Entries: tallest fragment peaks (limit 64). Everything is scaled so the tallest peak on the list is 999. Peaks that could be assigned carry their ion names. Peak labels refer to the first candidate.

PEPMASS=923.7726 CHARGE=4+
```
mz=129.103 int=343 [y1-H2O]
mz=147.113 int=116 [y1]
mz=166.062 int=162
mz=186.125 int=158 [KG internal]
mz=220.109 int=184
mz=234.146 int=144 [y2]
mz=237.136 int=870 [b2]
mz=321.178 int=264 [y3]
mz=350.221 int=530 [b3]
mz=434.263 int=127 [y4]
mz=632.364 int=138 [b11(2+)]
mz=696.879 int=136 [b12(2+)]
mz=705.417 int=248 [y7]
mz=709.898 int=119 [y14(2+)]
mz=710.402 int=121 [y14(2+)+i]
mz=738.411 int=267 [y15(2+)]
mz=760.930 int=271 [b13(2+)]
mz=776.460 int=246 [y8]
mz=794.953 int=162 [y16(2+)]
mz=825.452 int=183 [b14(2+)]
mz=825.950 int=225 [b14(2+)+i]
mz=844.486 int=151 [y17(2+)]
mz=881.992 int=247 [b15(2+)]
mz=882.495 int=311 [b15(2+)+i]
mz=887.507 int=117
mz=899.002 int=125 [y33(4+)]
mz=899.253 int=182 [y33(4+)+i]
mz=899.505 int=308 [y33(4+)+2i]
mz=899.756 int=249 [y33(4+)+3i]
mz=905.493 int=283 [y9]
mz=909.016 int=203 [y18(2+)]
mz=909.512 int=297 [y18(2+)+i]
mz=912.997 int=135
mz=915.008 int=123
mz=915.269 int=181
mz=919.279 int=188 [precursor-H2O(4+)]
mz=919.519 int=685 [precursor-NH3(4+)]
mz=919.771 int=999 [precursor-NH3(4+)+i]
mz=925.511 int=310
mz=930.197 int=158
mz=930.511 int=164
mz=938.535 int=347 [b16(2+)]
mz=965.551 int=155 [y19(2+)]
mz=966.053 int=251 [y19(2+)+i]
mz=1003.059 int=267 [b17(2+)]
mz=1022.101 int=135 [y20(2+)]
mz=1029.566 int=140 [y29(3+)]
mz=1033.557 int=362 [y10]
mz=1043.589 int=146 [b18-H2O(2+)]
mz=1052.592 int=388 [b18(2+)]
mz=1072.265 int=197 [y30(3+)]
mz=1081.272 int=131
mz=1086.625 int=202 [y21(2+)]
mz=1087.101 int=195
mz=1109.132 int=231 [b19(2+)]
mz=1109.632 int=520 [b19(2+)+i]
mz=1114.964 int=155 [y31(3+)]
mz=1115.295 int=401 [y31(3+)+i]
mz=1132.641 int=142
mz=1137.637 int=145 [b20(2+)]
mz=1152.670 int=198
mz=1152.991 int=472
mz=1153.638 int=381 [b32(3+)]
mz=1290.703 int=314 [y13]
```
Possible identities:
* VHIKKGELTQEEKELLEVIGKGTVQEAGTLLSSK, probability 0.99
PTMs: none; Monoisotopic mass: 3691.0408 Da; Precursor mass error: +5.6 ppm; Cleavages seen: 24 of 33; Organism: Homo sapiens; Precursor neutral mass: 3691.061 Da; Order taken from the database: G6-E11, G22-V24, G28-L30

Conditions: Source species: Homo sapiens. Proteins were cut into peptides with trypsin. Peptide fragmentation: HCD.